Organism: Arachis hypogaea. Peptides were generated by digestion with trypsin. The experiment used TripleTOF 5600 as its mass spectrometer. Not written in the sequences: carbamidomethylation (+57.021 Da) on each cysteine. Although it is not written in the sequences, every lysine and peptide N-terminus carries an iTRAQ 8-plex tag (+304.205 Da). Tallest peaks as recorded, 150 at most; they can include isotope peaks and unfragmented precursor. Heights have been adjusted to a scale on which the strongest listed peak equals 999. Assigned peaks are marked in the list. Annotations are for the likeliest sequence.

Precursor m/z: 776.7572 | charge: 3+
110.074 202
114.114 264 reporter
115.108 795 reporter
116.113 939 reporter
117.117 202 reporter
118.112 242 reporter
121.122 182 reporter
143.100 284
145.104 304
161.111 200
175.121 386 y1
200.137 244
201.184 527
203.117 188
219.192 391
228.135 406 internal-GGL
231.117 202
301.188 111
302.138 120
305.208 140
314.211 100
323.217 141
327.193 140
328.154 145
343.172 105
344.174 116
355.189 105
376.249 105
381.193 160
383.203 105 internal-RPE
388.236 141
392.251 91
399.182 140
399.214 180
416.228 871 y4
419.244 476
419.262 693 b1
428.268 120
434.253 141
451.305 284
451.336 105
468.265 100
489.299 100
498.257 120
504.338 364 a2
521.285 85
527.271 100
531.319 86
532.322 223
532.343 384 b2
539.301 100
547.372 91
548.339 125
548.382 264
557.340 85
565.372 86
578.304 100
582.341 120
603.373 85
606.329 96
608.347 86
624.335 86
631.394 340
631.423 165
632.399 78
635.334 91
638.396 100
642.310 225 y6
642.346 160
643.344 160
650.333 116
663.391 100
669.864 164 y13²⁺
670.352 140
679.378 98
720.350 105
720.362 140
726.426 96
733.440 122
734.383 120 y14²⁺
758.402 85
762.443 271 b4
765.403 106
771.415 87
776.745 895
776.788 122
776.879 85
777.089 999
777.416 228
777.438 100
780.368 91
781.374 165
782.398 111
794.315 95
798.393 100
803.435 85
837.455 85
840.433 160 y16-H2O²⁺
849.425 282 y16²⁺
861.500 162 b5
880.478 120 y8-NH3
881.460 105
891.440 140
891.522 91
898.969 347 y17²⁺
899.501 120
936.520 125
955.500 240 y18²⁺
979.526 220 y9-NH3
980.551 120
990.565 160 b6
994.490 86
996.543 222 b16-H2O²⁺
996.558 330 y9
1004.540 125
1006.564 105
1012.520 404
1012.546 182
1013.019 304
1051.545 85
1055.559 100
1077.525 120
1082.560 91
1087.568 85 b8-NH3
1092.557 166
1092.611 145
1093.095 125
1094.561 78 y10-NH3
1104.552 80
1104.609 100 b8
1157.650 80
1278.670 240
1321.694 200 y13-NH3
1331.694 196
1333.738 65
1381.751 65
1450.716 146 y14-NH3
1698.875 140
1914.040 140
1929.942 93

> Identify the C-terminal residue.
Arginine, R.

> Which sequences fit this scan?
NIVMVEGGLDVVRPEPGSR 99%

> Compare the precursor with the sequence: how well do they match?
From the calculated m/z, 776.7597, an error of -3.3 ppm follows.

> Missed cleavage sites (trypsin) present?
No, none.

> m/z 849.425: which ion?
m/z 849.425 is identified as y16²⁺, representing the last 16 residues (MVEGGLDVVRPEPGSR), charge 2+.

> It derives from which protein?
Cupin type-1 domain-containing protein (Ahy_A06g027763, A0A445CPP8), residues 248 to 266 (not unique: other genes encoding it, 1).